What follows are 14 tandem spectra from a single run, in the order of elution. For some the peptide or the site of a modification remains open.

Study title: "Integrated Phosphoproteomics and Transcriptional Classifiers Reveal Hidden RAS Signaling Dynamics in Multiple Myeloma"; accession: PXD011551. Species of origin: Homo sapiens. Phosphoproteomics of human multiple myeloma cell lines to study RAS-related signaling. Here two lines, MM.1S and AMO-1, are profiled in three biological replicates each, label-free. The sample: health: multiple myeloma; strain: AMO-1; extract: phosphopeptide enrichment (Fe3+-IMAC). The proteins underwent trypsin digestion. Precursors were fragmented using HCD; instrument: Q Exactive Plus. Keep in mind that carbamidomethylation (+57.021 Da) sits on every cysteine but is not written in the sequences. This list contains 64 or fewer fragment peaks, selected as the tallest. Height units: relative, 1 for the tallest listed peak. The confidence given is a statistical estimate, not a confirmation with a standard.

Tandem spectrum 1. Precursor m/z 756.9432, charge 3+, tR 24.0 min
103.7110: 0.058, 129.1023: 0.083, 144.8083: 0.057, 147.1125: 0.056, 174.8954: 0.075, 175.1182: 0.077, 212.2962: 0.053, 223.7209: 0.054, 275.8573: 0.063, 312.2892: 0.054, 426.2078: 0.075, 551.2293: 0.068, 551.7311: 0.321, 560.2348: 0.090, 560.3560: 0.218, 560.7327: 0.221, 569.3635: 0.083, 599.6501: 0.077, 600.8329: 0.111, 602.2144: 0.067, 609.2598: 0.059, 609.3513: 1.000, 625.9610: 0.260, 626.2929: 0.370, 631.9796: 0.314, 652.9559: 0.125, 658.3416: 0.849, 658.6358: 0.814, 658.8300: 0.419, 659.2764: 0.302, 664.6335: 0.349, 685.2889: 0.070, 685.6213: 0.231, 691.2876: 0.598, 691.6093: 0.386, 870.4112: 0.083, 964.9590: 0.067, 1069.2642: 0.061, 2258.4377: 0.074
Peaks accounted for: nothing assigned
Sequences that fit: not identified

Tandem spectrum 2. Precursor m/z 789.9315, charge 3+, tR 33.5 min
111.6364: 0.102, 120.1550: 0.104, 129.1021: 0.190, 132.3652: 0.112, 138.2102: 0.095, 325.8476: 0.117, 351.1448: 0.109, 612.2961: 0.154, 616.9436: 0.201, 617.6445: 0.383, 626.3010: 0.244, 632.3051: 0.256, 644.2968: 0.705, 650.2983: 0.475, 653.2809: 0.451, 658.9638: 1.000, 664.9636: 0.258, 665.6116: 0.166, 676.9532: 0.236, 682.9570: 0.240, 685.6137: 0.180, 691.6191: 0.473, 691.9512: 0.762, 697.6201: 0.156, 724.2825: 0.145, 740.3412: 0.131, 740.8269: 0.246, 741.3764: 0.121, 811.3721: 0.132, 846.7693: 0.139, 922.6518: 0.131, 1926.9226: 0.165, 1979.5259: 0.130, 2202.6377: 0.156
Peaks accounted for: nothing assigned
Sequences that fit: no reliable match

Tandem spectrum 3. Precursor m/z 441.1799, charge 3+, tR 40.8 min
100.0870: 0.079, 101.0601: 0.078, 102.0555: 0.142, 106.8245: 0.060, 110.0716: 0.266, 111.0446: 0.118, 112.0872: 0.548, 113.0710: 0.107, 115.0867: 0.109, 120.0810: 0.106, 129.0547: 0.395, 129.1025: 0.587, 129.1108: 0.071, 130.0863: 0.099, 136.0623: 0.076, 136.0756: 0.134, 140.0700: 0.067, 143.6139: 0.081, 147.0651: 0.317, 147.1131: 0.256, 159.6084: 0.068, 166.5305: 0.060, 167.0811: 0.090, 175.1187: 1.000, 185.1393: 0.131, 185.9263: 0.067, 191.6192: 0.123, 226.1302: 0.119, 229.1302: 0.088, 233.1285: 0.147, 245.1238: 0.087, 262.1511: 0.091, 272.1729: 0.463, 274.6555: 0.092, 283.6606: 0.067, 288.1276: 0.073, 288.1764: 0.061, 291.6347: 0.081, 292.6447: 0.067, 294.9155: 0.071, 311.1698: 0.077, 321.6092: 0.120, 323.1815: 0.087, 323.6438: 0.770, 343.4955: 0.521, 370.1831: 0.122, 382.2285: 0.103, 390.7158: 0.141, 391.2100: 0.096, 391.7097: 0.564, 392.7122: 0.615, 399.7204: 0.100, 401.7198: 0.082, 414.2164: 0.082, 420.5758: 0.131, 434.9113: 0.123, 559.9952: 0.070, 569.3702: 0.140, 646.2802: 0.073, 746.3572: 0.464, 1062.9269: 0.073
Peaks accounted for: nothing assigned
Sequences that fit: not identified

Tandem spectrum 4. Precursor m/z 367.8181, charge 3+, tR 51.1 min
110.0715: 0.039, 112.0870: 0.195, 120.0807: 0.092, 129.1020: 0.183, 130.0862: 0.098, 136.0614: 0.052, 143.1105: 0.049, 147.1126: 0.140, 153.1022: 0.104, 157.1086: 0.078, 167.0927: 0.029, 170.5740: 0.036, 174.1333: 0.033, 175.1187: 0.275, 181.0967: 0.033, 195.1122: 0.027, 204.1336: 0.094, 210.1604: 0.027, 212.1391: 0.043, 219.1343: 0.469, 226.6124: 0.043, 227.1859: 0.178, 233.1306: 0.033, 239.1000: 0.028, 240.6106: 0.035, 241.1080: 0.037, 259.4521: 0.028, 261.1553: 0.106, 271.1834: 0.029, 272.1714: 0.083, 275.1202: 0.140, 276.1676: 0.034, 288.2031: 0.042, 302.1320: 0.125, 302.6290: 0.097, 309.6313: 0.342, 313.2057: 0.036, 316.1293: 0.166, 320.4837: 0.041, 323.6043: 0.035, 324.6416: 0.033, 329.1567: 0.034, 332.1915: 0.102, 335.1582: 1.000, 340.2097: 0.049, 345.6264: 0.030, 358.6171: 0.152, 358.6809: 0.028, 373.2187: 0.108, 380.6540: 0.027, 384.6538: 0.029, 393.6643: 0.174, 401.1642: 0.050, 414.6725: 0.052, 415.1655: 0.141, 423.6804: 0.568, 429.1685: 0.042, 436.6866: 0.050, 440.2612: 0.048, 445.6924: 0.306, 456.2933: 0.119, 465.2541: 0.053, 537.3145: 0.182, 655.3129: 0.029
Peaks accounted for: nothing assigned
Sequences that fit: unidentified

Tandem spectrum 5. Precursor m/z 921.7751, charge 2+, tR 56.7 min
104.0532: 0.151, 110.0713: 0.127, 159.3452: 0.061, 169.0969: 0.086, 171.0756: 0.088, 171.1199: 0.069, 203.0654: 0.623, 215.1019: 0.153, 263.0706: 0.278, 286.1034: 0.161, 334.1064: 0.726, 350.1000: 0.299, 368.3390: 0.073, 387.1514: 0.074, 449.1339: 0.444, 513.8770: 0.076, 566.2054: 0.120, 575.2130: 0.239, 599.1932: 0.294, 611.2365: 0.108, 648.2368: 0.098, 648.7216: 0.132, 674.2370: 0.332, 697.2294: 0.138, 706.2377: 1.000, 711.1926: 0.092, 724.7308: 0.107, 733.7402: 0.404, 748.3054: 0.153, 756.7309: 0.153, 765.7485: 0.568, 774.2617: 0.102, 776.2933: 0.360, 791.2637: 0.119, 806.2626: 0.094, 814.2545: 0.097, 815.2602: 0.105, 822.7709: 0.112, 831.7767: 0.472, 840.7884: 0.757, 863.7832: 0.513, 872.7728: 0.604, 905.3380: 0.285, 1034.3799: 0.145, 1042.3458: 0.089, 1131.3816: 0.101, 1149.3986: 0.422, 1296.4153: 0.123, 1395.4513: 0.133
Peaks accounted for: nothing assigned
Sequences that fit: none found

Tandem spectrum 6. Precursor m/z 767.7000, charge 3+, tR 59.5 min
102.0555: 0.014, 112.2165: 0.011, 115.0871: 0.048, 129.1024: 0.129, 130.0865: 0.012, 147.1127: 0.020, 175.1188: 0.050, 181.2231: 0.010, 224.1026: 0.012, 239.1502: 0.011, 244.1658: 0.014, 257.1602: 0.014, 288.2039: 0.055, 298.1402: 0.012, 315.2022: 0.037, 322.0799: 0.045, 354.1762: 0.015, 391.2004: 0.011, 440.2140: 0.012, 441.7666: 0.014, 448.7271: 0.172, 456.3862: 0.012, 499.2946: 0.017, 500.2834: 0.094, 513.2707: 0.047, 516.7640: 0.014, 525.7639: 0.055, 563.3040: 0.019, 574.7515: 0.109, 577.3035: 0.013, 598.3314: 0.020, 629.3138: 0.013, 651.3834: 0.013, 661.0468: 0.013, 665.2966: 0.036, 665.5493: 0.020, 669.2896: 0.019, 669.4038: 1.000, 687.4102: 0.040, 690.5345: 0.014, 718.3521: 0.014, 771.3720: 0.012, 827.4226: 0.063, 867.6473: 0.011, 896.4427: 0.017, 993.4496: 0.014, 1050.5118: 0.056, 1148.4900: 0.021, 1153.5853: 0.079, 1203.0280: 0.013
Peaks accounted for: nothing assigned
Sequences that fit: unidentified

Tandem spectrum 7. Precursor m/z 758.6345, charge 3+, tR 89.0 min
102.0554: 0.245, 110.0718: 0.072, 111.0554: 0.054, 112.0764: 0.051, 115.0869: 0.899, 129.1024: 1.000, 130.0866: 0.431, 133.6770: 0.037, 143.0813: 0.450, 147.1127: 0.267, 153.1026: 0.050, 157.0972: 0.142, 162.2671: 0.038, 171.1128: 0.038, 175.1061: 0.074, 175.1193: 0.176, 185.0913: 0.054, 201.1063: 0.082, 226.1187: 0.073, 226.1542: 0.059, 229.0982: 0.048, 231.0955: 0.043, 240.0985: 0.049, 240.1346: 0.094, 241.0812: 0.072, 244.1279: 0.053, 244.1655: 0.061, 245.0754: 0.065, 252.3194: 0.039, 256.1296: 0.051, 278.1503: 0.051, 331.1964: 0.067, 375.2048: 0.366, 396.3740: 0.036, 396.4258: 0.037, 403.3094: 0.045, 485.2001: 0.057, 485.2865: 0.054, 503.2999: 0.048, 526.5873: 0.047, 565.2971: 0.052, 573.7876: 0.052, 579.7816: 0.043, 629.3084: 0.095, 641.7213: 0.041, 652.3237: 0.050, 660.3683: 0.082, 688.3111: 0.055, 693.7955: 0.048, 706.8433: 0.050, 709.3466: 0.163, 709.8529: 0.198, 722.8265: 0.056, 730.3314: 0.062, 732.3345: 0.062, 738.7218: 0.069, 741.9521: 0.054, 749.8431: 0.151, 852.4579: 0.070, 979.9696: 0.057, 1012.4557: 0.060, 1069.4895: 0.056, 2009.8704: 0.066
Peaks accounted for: nothing assigned
Sequences that fit: no peptide assigned

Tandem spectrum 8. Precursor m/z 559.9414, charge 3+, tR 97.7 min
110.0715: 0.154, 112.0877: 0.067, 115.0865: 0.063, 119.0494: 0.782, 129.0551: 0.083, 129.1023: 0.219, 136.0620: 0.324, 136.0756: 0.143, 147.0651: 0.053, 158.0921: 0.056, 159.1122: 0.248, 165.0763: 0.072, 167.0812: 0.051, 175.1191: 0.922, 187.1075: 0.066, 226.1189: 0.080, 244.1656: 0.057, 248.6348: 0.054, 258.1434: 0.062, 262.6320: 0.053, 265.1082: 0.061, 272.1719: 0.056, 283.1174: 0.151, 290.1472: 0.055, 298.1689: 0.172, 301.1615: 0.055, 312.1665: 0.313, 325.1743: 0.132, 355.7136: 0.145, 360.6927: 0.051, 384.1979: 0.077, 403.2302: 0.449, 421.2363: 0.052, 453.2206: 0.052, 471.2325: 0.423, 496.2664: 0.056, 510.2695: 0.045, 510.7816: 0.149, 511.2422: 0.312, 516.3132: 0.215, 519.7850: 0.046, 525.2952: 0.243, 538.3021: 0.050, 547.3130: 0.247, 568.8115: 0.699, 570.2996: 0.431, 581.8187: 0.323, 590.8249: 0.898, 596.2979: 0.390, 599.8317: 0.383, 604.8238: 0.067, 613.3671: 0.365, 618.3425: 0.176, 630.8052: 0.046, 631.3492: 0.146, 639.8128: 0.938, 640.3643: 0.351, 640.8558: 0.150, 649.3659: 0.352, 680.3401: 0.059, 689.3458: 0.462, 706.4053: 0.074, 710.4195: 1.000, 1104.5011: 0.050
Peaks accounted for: nothing assigned
Sequences that fit: unidentified

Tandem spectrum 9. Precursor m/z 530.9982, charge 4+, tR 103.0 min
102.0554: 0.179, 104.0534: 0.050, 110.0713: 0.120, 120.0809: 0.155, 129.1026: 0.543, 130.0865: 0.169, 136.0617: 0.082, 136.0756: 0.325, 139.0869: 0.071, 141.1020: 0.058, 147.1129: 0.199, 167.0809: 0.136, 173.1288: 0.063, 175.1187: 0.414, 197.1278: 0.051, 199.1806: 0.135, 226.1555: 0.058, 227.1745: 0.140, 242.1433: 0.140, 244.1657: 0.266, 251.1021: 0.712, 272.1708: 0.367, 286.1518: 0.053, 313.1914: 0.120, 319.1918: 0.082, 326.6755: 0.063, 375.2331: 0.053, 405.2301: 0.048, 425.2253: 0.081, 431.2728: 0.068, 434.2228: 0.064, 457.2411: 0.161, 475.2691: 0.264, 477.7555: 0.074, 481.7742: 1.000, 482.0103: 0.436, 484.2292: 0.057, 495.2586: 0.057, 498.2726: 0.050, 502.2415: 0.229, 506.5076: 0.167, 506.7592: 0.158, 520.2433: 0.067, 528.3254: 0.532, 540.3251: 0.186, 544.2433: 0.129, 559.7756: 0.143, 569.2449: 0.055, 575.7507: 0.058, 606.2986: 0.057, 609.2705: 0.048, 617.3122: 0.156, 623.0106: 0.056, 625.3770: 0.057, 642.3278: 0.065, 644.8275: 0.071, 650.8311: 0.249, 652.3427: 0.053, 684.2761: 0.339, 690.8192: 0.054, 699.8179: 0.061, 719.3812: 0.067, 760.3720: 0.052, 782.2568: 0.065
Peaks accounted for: nothing assigned
Sequences that fit: unidentified

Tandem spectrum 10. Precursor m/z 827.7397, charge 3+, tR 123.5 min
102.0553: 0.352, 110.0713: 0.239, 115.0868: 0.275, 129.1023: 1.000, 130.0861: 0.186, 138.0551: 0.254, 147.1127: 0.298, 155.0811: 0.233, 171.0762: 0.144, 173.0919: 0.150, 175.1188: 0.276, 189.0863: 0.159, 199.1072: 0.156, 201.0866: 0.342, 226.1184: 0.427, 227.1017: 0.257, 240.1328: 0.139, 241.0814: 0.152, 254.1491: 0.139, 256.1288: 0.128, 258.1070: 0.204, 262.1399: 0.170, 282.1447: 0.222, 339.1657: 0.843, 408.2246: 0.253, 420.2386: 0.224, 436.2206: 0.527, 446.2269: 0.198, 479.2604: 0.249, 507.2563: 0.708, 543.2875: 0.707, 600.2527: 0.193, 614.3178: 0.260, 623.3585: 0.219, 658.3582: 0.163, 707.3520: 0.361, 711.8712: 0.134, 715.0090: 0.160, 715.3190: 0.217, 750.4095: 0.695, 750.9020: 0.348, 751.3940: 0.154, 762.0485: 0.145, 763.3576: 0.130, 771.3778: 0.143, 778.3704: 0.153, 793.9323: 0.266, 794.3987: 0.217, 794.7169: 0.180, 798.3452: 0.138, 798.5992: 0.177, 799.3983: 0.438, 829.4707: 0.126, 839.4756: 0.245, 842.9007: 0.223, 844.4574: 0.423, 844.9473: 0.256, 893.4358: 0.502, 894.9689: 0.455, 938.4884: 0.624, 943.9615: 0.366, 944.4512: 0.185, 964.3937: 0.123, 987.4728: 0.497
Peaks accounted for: nothing assigned
Sequences that fit: no peptide assigned

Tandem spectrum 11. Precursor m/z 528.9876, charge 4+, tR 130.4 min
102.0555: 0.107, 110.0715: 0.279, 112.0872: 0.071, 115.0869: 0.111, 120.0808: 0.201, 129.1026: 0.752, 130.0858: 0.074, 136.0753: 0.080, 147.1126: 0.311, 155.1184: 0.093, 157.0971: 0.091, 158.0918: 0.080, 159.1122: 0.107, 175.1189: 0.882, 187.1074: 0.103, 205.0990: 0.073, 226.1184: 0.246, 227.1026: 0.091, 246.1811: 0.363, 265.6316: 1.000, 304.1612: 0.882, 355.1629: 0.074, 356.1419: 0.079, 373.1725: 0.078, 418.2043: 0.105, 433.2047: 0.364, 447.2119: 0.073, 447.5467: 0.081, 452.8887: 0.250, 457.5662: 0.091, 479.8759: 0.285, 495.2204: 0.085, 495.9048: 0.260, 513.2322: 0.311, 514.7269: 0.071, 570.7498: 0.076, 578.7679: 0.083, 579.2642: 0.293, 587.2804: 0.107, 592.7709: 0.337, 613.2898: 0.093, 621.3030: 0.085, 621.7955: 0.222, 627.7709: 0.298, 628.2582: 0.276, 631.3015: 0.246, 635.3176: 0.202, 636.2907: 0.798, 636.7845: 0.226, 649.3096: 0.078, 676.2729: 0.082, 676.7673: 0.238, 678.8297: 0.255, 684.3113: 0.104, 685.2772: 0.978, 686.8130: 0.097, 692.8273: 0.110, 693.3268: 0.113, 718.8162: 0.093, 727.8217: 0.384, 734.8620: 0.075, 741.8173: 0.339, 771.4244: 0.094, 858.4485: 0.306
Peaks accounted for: nothing assigned
Sequences that fit: no peptide assigned

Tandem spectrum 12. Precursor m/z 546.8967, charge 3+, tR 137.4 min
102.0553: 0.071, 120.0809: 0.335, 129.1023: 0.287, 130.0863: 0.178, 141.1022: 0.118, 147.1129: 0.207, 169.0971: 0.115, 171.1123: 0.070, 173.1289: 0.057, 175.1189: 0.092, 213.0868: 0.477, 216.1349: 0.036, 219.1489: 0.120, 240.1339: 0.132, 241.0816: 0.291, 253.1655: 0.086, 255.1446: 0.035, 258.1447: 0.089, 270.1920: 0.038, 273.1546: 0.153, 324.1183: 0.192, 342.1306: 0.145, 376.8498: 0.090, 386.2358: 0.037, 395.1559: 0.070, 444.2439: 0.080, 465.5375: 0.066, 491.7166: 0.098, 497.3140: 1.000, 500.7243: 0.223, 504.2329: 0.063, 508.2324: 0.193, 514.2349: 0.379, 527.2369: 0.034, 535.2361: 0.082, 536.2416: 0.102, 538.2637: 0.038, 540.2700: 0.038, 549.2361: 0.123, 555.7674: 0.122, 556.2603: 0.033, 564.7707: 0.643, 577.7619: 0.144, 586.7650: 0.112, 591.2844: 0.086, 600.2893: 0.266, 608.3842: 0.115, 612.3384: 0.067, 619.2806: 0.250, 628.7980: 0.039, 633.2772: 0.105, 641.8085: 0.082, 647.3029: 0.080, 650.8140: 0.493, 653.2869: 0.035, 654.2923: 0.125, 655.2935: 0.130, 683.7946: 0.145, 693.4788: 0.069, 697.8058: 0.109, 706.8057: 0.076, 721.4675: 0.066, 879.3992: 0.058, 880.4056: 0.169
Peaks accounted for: nothing assigned
Sequences that fit: no reliable match

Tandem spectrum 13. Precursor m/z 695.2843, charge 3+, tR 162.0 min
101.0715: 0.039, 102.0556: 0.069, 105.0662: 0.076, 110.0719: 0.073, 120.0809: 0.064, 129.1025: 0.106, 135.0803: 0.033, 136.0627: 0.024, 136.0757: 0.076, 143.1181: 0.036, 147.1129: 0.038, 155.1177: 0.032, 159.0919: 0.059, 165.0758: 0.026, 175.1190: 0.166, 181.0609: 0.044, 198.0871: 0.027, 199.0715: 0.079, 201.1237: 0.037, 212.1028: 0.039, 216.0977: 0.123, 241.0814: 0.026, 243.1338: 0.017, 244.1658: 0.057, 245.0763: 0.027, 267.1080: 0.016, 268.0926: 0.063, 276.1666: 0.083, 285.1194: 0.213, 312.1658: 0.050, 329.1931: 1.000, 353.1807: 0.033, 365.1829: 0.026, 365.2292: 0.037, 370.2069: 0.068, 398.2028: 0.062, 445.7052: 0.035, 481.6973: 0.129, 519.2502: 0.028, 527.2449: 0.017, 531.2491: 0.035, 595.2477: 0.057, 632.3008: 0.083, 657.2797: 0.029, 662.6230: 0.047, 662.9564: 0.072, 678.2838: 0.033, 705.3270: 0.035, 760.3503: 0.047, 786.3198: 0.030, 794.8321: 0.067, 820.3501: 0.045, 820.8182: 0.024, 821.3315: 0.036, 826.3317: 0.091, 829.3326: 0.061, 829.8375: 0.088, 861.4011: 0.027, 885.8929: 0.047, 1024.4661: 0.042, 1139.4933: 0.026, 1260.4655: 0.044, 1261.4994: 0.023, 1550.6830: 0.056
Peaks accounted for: nothing assigned
Sequences that fit: unidentified

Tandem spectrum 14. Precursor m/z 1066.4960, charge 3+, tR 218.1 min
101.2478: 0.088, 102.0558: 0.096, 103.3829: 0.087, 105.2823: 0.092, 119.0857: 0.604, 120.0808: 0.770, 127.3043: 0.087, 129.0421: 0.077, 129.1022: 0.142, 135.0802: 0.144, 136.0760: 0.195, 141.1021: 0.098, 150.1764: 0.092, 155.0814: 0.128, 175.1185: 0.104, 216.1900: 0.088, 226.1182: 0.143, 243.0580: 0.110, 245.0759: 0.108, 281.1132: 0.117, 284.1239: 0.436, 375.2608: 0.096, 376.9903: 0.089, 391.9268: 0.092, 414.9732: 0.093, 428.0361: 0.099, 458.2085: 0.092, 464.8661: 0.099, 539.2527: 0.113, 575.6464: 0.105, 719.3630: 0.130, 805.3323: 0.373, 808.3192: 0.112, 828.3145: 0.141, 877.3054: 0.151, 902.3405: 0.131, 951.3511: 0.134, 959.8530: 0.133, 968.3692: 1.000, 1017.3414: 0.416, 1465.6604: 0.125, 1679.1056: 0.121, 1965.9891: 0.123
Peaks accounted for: nothing assigned
Sequences that fit: unassigned